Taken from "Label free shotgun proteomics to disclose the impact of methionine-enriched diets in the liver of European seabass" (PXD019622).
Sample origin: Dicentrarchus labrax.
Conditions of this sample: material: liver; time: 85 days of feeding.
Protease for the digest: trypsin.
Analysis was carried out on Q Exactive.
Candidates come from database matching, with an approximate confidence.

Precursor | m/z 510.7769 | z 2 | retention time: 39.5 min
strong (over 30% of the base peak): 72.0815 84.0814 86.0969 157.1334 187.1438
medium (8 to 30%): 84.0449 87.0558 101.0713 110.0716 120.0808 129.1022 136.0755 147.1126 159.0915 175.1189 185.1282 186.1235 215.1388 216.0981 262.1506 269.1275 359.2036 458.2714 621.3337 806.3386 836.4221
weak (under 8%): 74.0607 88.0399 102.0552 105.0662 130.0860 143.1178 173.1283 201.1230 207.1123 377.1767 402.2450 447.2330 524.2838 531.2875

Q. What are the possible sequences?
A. ALSQYVSPR
Confidence in the match: very strong, 99%

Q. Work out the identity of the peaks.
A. 72.0815: imm(V), 84.0449: imm(Q-NH3), 86.0969: imm(L/I), 101.0713: imm(Q), 136.0755: imm(Y), 157.1334: a_2, 173.1283: internal-LS-CO, 175.1189: y_1, 185.1282: b_2, 201.1230: internal-LS, 216.0981: internal-SQ, 359.2036: y_3, 458.2714: y_4, 621.3337: y_5, 836.4221: y_7

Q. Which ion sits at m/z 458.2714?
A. The ion observed at m/z 458.2714 is y_4. It represents the last 4 residues (VSPR), charge 1+.

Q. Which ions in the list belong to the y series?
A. y1, y3, y4, y5 and y7.

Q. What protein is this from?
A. Signal transducer and activator of transcription (stat1a, A0A8C4GH99), residues 732 to 740.

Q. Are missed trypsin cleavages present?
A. It has none.